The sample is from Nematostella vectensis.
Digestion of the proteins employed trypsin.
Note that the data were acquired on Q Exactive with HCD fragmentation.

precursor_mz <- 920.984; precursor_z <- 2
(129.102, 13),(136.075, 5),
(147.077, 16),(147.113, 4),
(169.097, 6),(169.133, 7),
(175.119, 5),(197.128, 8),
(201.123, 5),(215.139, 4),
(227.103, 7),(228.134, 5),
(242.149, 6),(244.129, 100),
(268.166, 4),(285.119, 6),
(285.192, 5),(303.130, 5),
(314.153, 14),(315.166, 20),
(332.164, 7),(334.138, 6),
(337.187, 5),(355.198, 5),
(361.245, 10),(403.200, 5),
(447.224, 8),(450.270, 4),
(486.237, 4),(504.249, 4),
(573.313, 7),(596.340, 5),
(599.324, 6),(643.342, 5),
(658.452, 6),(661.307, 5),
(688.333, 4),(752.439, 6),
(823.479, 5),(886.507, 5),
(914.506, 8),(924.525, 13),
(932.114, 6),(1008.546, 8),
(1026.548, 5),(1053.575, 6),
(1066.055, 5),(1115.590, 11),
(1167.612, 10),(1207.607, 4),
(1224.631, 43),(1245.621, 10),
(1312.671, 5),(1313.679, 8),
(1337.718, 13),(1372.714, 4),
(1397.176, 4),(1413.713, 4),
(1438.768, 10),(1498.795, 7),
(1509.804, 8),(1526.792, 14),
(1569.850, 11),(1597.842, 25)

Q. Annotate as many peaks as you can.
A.
* 147.077 = y1 +Q
* 244.129 = y2 +P
* 315.166 = y3 +A
* 596.340 = y6 +PAI
* 752.439 = y7 +R
* 823.479 = y8 +A
* 924.525 = y9 +T
* 1053.575 = y10 +E
* 1167.612 = y11 +N
* 1224.631 = y12 +G
* 1337.718 = y13 +L
* 1438.768 = y14 +T
* 1509.804 = y15 +A
* 332.164 = b3 +MSL
* 403.200 = b4 +A
* 504.249 = b5 +T
* 1245.621 = b12
* 1413.713 = b14 +PA
* 1526.792 = b15 +I
* 1597.842 = b16 +A
* 227.103 = y2-NH3
* 1207.607 = y12-NH3
* 314.153 = b3-H2O
* 486.237 = b5-H2O
* 599.324 = b6-H2O
* 1498.795 = a15
* 1569.850 = a16
* 169.097 = internal-PA
* 197.128 = internal-TL-H2O
* 201.123 = internal-SL
* 215.139 = internal-TL
* 450.270 = internal-PAIAP

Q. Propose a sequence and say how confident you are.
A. MSLATLGNETARPAIAPQ, confident

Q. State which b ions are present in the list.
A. b3, b4, b5, b12, b14, b15 and b16.

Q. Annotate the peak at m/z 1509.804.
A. m/z 1509.804: y15, the last 15 residues (ATLGNETARPAIAPQ), charge 1+.

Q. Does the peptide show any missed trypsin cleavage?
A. No.

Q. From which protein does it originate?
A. Importin N-terminal domain-containing protein (NEMVEDRAFT_v1g182805, A7RWP4), residues 94 to 111.